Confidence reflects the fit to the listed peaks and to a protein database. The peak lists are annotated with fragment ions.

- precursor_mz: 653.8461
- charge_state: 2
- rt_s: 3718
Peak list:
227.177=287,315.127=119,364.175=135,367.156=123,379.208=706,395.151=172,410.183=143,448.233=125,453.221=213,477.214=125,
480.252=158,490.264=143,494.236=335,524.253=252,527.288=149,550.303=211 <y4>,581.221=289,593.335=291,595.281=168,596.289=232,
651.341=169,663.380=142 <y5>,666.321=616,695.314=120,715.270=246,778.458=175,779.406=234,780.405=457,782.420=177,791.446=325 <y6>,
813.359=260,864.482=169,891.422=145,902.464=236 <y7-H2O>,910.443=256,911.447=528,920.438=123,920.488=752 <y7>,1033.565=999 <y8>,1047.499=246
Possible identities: {"LC[Carbamidomethyl]LEQLDLFR": "firm"}
Modifications: carbamidomethylation on C2
Calculated mass: 1305.6751 Da
Observed mass: 1305.678 Da

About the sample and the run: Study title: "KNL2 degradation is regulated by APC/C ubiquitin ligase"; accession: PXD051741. Species: Arabidopsis thaliana. Digestion of the proteins employed trypsin. Instrument of acquisition: maXis.